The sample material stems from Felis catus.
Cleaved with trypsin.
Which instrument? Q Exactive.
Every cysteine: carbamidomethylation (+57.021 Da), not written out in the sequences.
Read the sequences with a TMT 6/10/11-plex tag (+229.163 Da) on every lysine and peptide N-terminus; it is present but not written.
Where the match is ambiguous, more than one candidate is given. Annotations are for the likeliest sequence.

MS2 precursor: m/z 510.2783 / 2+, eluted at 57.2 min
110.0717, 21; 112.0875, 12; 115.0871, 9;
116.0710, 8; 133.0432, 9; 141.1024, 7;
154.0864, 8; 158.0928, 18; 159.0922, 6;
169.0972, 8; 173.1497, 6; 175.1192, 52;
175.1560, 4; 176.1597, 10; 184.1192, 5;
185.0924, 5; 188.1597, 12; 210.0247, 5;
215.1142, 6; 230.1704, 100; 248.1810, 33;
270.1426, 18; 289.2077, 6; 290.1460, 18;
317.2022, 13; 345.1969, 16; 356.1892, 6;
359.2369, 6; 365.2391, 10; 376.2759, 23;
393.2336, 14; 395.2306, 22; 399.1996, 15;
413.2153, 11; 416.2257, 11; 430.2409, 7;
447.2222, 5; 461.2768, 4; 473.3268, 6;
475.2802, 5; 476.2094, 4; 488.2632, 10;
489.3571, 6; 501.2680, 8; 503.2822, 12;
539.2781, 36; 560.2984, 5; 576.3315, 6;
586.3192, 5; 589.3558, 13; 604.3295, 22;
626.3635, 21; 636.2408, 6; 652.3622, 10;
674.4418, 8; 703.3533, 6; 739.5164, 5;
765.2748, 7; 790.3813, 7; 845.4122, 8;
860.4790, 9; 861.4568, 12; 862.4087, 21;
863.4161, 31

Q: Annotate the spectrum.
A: R-NH3 immonium = 112.0875, y1-NH3+ = 158.0928, W immonium = 159.0922, y1+ = 175.1192, y2-NH3+ = 215.1142, cleaved tag = 230.1704, a1+ = 289.2077, b1+ = 317.2022, y4-NH3+ = 399.1996, y4+ = 416.2257, precursor-H2O++ = 501.2680, b2+ = 503.2822, a3+ = 576.3315, b3-H2O+ = 586.3192, b3+ = 604.3295, y6+ = 703.3533

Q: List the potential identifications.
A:
  SWTPSGR	0.85
  something unlisted	0.15

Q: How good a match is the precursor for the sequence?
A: The computed m/z is 510.2772; the error is therefore +2.1 ppm.

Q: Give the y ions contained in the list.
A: y1, y4 and y6.

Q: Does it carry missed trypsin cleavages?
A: No missed cleavages.